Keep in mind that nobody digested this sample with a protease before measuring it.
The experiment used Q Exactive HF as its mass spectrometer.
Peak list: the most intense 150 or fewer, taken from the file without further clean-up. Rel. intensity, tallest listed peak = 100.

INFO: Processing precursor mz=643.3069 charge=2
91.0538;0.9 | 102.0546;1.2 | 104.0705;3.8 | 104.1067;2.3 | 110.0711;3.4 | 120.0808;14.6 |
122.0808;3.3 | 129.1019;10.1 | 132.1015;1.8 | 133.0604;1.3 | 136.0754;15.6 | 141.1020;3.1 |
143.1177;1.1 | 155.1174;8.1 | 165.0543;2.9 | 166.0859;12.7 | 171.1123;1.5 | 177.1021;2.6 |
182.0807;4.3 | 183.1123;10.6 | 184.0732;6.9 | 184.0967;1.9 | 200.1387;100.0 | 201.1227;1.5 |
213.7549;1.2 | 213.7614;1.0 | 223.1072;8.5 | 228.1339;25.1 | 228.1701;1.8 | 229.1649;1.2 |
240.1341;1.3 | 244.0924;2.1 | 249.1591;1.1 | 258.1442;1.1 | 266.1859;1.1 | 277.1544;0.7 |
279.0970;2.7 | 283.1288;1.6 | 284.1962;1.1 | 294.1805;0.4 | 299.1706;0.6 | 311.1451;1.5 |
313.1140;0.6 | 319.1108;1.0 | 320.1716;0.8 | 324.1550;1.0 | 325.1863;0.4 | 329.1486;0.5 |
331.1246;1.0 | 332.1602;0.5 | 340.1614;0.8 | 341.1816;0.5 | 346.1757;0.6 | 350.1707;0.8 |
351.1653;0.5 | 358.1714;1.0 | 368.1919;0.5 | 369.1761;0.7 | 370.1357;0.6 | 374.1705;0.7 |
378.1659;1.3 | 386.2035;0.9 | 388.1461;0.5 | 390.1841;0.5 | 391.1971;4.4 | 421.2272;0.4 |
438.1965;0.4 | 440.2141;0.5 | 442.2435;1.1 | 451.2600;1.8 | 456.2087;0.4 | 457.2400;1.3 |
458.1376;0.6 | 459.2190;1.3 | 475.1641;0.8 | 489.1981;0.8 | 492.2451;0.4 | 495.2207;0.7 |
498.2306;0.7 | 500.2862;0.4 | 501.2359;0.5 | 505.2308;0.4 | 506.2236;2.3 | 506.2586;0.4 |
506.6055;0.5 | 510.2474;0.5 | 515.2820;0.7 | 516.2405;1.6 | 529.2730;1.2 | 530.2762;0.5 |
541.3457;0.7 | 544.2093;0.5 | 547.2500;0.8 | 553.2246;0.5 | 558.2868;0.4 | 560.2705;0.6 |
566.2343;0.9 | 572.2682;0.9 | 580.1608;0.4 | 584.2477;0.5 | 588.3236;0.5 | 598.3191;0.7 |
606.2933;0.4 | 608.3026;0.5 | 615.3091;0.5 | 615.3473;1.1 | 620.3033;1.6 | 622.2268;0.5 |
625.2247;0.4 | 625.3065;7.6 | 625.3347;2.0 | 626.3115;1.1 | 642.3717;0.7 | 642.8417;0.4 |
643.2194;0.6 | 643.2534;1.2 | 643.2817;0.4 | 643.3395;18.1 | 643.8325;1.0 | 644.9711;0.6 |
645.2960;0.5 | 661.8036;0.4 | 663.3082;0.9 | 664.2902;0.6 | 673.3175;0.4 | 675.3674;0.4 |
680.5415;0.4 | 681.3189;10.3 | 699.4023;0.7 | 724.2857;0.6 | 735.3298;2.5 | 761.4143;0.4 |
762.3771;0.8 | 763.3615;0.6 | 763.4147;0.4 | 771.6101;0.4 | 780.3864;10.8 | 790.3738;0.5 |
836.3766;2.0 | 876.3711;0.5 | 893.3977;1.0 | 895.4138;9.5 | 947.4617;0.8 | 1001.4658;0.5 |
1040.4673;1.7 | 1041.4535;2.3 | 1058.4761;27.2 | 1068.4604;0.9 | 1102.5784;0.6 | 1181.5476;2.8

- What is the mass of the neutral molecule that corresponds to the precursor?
  Subtract 1.00728 from the m/z and multiply the result by 2: 1284.599 Da.

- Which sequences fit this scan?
  NIYDVKNDTGF 99%

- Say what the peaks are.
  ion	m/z
y1	166.09
y2	223.11
y3	324.16
y5	553.22
y6	681.32
y7	780.39
y8	895.41
y9	1058.48
b2	228.13
b3	391.20
b4	506.22
y6-H2O	663.31
y6-NH3	664.29
y6-H2O^2	332.16
y7-H2O	762.38
y7-NH3	763.36
y9-H2O	1040.47
y9-NH3	1041.45
b3-NH3	374.17
b4-NH3	489.20
a2	200.14
internal VK	228.17
internal IY-CO	249.16
internal IY	277.15
internal YD	279.10
internal NDT-H2O	313.11
internal NDT	331.12
internal KND	358.17
internal YDV	378.17
internal NDTG	388.15
internal DVKN	457.24
internal KNDT	459.22
internal YDVK	506.26
immonium F	120.08
immonium Y	136.08